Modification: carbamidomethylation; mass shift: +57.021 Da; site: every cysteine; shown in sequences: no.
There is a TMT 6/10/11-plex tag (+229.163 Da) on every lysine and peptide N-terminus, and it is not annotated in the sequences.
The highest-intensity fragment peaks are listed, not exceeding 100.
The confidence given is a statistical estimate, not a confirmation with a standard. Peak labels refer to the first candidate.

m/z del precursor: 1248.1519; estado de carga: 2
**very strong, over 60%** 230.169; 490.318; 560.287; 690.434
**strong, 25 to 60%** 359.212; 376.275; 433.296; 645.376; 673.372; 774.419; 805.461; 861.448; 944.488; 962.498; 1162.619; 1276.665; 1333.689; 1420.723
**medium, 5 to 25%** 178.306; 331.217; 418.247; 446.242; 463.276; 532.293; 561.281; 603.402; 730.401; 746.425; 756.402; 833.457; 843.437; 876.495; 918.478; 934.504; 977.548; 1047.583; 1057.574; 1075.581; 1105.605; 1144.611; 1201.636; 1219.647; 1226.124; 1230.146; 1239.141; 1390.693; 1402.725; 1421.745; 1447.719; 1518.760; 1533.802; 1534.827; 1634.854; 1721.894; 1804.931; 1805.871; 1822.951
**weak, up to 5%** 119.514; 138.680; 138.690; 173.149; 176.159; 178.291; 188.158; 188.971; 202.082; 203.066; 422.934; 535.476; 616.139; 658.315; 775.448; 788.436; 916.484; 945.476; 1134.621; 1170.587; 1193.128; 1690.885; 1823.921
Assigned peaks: y1 +K = 376.275, y2 +G = 433.296, y3 +G = 490.318, y4 +L = 603.402, y5 +S = 690.434, y6 +D = 805.461, y7 +A = 876.495, y8 +T = 977.548, y10 +GA = 1105.605, y15 = 1420.723, y16 +L = 1533.802, y17 +T = 1634.854, y18 +S = 1721.894, b1 +E = 359.212, b2 +S = 446.242, b3 +N = 560.287, b4 +L = 673.372, b5 +T = 774.419, b6 +S = 861.448, b7 +T = 962.498, b8 +L = 1075.581, b9 +S = 1162.619, b11 +GG = 1276.665, b12 +G = 1333.689, b13 +G = 1390.693, b14 +G = 1447.719, b15 +A = 1518.760, b18 +TAD = 1805.871, y6-NH3 = 788.436, y19-H2O = 1804.931, b5-H2O = 756.402, b6-H2O = 843.437, b7-H2O = 944.488, b7-NH3 = 945.476, b8-H2O = 1057.574, b9-H2O = 1144.611, b10-H2O = 1201.636, a1 = 331.217, a2 = 418.247, a3 = 532.293, a4 = 645.376, a5 = 746.425, a6 = 833.457, a7 = 934.504, a8 = 1047.583, a9 = 1134.621, parent-H2O++ = 1239.141, internal-SN = 202.082, internal-DS = 203.066, tag ion = 230.169
Peptide matches:
1. ESNLTSTLSGGGGGATADSLGGK | very high
PTMs: only the fixed ones
Monoisotopic mass: 2494.2917 Da
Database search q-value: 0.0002
Measured neutral mass: 2494.289 Da
Residues the ladder does not order: none

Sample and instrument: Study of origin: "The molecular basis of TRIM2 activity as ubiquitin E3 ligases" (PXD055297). The study covers Homo sapiens and Mus musculus. Sample details: method: TMT isobaric labelling, high pH reversed-phase fractionation, nanoLC-MS/MS DDA; fraction: fraction 10. Digestion protease: trypsin. Precursor fragmentation: HCD.